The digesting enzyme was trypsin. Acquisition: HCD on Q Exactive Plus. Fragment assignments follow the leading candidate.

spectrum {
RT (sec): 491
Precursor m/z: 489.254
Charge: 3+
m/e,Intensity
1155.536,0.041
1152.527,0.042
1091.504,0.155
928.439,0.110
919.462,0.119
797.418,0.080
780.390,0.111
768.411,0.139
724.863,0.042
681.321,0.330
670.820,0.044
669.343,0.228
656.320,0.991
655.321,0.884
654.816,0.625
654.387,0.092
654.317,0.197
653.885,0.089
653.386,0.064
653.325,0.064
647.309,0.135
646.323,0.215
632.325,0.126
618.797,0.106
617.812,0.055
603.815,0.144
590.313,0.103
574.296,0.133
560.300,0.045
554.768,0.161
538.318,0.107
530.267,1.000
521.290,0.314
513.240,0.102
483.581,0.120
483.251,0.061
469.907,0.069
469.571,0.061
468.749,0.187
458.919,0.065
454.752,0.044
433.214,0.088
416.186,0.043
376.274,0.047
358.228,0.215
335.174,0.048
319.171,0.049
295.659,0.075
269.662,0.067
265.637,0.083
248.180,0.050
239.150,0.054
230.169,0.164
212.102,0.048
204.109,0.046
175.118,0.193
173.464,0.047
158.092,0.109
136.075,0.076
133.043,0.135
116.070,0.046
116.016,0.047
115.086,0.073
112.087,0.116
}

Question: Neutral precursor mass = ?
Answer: It comes to 1464.740 Da, via (m/z − 1.00728) × 3.

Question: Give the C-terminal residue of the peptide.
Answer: Residue: arginine (R).

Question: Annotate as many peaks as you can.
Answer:
175.118 y1 +R
319.171 y3 +SG
433.214 y4 +N
530.267 y5 +P
265.637 y5++
554.768 y9++
358.228 b1 +[TMT6plex]-Q
521.290 b2 +Y
681.321 b3 +C[Carbamidomethyl]
780.390 b4 +V
468.749 b5++ +R
574.296 b7++ +PN
617.812 b8++ +S
646.323 b9++ +G
158.092 y1-NH3
416.186 y4-NH3
513.240 y5-NH3
669.343 y6-NH3
335.174 y6-NH3++
768.411 y7-NH3
928.439 y8-NH3
1091.504 y9-NH3
919.462 b5-NH3
653.325 a3
483.251 parent-H2O+++
483.581 parent-NH3+++
212.102 int PN
112.087 imm(R-NH3)
133.043 imm(C(cam))
136.075 imm(Y)
230.169 tag ion

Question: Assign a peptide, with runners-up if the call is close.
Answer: [TMT6plex]-QYC[Carbamidomethyl]VRPNSGR - 0.99

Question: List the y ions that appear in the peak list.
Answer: y1, y3, y4, y5 and y9.

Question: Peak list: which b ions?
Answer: b1, b2, b3, b4, b5, b7, b8 and b9.

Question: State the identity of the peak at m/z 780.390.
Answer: The m/z 780.390 peak is b4, meaning the first 4 residues (QYCV), charge 1+.

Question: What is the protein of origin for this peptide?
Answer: Putative VAMP-associated protein (CTHT_0063680, G0SEG6, Chaetomium thermophilum), residues 45 to 54.